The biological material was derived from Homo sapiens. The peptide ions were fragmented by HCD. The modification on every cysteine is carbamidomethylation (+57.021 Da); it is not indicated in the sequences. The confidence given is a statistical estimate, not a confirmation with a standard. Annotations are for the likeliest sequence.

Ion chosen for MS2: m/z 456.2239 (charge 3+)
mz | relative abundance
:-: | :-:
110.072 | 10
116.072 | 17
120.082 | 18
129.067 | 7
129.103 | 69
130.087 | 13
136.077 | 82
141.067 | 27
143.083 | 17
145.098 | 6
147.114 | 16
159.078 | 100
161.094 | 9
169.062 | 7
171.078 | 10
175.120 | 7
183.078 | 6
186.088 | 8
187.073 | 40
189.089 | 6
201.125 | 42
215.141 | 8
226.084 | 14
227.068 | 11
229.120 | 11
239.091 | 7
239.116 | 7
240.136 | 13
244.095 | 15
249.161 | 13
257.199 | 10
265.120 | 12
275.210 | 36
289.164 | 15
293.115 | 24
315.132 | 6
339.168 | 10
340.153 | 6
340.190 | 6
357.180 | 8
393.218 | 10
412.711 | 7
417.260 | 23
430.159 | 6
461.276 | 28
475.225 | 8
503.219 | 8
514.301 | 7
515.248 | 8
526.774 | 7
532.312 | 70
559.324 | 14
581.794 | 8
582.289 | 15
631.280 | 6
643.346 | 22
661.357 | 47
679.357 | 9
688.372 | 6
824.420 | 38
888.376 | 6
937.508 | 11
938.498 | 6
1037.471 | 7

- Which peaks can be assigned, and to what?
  {"147.11": "y1+ +K", "275.21": "y2+ +K", "461.28": "y4+ +GE", "532.31": "y5+ +A", "661.36": "y6+ +E", "824.42": "y7+ +Y", "412.71": "y7++", "937.51": "y8+ +L", "526.77": "y9++ +D", "187.07": "b2+ +DA", "315.13": "b3+ +Q", "430.16": "b4+ +D", "129.10": "y1-H2O+", "130.09": "y1-NH3+", "257.20": "y2-H2O+", "514.30": "y5-H2O+", "643.35": "y6-H2O+", "581.79": "y10-H2O++", "582.29": "y10-NH3++", "169.06": "b2-H2O+", "888.38": "b8-H2O+", "159.08": "a2+", "129.07": "int AG", "201.13": "int DL-CO", "229.12": "int DL", "244.10": "int QD", "265.12": "int YE-CO", "293.12": "int YE", "357.18": "int QDL", "136.08": "Imm-Y"}

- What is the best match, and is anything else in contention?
  DAQDLYEAGEKK (confidence 99%)

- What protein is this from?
  Annexin A4 (ANXA4, P09525), residues 174 to 185.